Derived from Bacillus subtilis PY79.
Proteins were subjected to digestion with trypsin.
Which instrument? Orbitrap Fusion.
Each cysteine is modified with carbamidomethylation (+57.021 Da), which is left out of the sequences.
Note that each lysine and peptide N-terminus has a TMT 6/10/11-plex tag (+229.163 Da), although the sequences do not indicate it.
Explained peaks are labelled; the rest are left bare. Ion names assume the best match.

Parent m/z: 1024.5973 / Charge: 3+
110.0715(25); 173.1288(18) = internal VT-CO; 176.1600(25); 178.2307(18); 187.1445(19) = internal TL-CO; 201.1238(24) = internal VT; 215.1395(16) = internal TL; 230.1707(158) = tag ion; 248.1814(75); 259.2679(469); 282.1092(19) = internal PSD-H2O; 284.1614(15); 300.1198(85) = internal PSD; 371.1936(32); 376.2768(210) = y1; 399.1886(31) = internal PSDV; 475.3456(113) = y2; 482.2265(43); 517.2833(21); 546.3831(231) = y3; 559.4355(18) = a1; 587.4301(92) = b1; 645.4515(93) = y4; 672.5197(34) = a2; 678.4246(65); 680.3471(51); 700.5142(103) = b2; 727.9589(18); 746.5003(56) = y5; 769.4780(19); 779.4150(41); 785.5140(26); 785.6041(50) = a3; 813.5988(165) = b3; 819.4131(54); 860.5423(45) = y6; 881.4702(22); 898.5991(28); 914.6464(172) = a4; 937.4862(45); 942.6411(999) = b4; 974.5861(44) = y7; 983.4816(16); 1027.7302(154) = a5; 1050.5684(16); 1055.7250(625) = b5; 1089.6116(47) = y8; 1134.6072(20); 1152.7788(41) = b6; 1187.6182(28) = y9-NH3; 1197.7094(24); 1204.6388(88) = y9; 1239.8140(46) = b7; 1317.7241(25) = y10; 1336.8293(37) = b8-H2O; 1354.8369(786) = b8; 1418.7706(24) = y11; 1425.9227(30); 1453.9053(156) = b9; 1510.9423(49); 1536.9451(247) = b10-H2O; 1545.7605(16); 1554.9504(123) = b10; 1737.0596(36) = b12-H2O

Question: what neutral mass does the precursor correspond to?
That works out to 3070.770 Da: (m/z − 1.00728) × 3.

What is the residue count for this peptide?
Residue count: 22.

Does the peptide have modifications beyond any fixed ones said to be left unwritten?
Yes, the following: deamidation on N14.

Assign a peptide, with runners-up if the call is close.
KLLEIPSDVTVTLN[+0.9840]DNNTVAVK, firm, 99%

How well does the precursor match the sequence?
Referenced to the computed m/z of 1024.5984, the error is -1.1 ppm.

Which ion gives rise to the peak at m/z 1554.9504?
The annotation at m/z 1554.9504 is b10, which stands for the first 10 residues (KLLEIPSDVT), charge 1+.

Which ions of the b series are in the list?
b1, b2, b3, b4, b5, b6, b7, b8, b9 and b10.